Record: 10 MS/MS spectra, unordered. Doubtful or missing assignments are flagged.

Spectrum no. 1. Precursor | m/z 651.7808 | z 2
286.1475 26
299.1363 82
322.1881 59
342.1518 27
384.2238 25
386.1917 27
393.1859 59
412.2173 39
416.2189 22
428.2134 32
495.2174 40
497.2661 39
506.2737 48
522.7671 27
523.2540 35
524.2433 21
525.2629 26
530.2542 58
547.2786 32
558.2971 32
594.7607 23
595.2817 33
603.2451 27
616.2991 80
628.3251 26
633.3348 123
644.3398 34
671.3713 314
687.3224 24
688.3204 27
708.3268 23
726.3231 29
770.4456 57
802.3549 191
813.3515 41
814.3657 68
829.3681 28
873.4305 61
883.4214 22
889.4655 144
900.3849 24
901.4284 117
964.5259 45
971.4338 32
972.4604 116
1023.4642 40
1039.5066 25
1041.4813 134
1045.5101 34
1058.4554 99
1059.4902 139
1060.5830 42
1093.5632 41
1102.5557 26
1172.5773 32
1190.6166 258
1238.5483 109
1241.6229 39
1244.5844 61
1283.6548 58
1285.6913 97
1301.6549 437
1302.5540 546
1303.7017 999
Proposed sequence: PM[Oxidation]SSASMASDFR (favoured, 75%)
Peak labels: y2 322.19, y4 524.24, y5 595.28, y6 726.32, y7 813.35, y9 971.43, y10 1058.46, y11^2 603.25, y6-H2O 708.33

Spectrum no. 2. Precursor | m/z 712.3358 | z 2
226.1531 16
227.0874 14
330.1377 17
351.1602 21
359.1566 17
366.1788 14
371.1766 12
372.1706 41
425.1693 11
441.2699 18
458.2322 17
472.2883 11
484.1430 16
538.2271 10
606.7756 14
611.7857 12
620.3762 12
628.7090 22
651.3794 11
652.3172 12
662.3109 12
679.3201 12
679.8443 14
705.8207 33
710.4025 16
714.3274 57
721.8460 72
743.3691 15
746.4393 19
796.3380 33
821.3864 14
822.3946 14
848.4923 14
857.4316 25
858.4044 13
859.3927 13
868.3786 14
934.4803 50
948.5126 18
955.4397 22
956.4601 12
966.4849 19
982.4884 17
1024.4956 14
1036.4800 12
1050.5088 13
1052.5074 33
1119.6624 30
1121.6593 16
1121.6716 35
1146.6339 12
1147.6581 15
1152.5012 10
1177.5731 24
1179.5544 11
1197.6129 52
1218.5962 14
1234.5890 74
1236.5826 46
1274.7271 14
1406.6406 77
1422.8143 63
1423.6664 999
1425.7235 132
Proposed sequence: unassigned

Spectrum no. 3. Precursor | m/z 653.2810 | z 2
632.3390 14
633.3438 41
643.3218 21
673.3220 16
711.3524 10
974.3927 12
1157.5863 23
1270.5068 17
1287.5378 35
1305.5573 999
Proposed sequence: WQEEMELYR + a sodium ion in place of a proton (+21.982 Da) (site open) (uncertain, 40%)
Peak labels: y5 711.35, y7-NH3 974.39, precursor 1305.56

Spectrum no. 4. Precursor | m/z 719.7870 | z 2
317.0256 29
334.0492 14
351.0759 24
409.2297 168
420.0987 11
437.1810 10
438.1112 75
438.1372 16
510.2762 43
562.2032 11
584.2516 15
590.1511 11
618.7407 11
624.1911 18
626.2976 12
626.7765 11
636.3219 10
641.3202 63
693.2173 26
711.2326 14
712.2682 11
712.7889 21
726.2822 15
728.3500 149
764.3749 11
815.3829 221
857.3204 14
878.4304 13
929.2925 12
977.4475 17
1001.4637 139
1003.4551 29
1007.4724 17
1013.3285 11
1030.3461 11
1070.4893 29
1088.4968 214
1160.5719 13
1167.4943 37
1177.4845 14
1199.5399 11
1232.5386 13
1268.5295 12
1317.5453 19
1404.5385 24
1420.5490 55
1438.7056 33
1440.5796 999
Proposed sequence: C[Cysteinyl]QSWSSMTPHR (probable, 85%)
Calculated mass: 1437.5588 Da
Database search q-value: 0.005
Peak labels: y3 409.23, y4 510.28, y5 641.32, y6 728.35, y7 815.38, y8 1001.46, y9 1088.50, b2 351.08, b3 438.11, b4 624.19, b5 711.23, b7 929.29, b8 1030.35, y9-H2O 1070.49, y10-NH3 1199.54, b2-NH3 334.05, b3-H2O 420.10, b5-H2O 693.22, b8-NH3 1013.33

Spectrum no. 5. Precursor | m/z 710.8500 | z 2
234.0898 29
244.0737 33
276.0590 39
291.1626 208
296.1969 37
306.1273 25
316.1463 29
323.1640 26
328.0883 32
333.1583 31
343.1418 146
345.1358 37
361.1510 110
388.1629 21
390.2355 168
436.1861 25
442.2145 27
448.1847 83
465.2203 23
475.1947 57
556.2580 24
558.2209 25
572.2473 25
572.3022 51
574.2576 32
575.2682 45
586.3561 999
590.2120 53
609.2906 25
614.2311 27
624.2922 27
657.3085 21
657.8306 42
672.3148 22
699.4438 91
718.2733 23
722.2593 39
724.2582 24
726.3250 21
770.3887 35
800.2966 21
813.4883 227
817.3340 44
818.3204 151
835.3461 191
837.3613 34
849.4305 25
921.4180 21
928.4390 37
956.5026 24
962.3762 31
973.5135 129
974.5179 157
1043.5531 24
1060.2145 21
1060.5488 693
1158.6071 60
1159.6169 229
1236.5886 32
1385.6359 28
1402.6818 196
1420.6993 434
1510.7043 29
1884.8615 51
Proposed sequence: C[Carbamidomethyl]TVSC[Carbamidomethyl]NIPVVSGK (secure, 99%)
Calculated mass: 1419.6850 Da
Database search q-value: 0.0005
Taxon: Homo sapiens
Cleavage: one end was not made by the enzyme
Peak labels: y3 291.16, y4 390.24, y6 586.36, y7 699.44, y8 813.49, y9 973.51, y10 1060.55, y11 1159.62, b3 361.15, b4 448.18, b6 722.26, b7 835.35, b2-H2O 244.07, b3-H2O 343.14, b5-H2O 590.21, b7-H2O 817.33, b7-NH3 818.32, a2 234.09, a3 333.16, precursor 1420.70, internal PVV 296.20, internal C[Carbamidomethyl]NI 388.16, internal SC[Carbamidomethyl]NI 475.19, y9 iso1 974.52

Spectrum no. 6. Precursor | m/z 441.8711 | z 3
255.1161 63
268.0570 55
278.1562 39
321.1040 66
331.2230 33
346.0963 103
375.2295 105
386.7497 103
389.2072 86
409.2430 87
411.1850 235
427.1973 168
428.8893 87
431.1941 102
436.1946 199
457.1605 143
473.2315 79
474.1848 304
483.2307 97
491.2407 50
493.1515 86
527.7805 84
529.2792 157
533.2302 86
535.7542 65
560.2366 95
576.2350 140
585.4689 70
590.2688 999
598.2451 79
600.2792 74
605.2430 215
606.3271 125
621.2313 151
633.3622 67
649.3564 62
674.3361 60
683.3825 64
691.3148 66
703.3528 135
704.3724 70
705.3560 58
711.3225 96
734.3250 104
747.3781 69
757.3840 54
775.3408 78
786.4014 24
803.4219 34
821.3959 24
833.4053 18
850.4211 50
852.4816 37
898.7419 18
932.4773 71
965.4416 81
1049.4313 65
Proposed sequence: KDN[Deamidated]DFIYHDR (probable, 90%)
Calculated mass: 1322.5891 Da
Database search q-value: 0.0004
Taxon: Homo sapiens
Peak labels: y3 427.20, y4 590.27, y5 703.35, y6 850.42, y7 965.44, y7^2 483.23, y9^2 598.25, b4 474.18, b6 734.33, y6-NH3 833.41, b4-NH3 457.16, precursor-NH3^3 436.19

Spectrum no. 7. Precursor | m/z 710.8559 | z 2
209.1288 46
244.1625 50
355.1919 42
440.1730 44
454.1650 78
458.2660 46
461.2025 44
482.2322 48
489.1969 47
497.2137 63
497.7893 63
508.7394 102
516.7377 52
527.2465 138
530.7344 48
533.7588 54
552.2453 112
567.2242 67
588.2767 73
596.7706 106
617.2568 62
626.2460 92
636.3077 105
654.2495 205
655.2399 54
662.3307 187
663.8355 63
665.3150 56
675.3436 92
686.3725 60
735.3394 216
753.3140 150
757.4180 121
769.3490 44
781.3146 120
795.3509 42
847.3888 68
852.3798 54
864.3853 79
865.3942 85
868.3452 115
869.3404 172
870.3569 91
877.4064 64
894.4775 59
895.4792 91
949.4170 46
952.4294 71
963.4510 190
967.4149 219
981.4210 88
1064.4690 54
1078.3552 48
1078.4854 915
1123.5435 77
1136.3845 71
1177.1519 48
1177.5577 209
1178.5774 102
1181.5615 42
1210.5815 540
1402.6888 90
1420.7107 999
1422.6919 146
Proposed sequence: PISGGDHAEVDVPK (secure, 99%)
Calculated mass: 1419.6994 Da
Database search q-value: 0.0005
Taxon: Homo sapiens
Cleavage: one end was not made by the enzyme
Peak labels: y2 244.16, y4 458.27, y6 686.37, y7 757.42, y8 894.48, y10^2 533.76, y11 1123.54, y12 1210.58, y13^2 662.33, b4 355.19, b6 527.25, b8 735.34, b9 864.39, b10 963.45, b10^2 482.23, b11 1078.49, b12 1177.56, b11-H2O^2 530.73, precursor 1420.71, b9 iso1 865.39

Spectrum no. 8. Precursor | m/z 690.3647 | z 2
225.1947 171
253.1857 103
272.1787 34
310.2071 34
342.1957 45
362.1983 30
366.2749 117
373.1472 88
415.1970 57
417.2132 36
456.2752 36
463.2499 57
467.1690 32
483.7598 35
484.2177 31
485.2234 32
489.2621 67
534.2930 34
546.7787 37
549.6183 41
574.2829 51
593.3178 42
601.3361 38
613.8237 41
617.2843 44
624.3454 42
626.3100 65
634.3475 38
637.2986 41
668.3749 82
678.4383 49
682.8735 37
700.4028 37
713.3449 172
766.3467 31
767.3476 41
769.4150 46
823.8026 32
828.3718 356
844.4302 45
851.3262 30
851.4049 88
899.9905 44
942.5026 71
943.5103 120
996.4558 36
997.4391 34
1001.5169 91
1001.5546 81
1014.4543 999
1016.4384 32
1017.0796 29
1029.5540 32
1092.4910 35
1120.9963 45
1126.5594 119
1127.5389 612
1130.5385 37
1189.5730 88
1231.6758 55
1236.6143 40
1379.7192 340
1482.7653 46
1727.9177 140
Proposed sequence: [Delta:H(2)C(2)]-LIIWDSYTTNK (favoured, 80%)
Peak labels: y3 362.20, y4 463.25, y5 626.31, y6 713.34, y7 828.37, y8 1014.45, y9 1127.54, b3 366.27, y8-H2O 996.46, y8-NH3 997.44, a2 225.19, precursor 1379.72, internal IWD 415.20

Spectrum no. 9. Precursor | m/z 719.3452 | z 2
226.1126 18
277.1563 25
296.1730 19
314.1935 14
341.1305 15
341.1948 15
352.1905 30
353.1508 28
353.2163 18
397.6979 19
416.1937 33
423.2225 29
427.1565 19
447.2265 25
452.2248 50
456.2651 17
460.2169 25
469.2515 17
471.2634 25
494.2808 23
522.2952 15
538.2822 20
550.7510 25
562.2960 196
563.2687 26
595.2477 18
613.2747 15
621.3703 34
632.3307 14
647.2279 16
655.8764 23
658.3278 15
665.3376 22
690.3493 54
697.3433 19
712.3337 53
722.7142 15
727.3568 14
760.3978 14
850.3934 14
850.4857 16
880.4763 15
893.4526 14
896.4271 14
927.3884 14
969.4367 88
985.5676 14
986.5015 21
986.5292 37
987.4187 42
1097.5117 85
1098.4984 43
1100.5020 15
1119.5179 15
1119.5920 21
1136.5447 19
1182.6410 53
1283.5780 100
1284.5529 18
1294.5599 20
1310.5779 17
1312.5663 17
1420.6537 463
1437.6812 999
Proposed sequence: [Delta:H(2)C(2)]-KWQEEMELYR (outside chance, 35%)
Peak labels: y7 969.44, y8 1097.51, y9 1283.58, b2 341.19, b3 469.25, b7 987.42, b8 1100.50, b8^2 550.75, y4-H2O 562.30, y4-NH3 563.27, b3-NH3 452.22, precursor 1437.68

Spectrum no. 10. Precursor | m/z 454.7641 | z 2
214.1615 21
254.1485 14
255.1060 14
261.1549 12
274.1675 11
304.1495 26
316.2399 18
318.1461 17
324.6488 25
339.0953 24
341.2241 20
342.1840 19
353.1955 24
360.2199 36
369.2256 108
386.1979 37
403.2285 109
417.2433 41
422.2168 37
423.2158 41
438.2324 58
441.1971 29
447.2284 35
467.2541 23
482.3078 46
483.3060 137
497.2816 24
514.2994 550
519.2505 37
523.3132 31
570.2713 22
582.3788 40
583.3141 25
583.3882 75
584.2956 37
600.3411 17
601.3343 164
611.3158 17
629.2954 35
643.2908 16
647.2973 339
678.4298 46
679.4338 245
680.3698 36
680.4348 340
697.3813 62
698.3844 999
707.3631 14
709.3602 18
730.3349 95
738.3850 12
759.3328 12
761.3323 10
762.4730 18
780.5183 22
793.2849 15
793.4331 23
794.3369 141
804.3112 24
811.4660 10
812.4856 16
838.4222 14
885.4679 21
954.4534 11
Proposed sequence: PLPSPGVGGK (secure, 99%)
Calculated mass: 907.5127 Da
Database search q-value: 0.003
Taxon: Homo sapiens
Cleavage: one end was not made by the enzyme
Peak labels: y3 261.15, y4 360.22, y5 417.24, y6 514.30, y7 601.33, y8 698.38, y9 811.47, y6-NH3 497.28, y7-H2O 583.31, y7-NH3 584.30, y8-H2O 680.37, internal PGV 254.15, internal PSPGV 438.23

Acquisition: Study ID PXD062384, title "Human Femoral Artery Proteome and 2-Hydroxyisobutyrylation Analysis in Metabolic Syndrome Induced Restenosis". Sample: Homo sapiens. Protease: trypsin. Spectra from timsTOF Pro. The peak lists were processed by MaxQuant, which moves fragments of known charge to their 1+ m/z.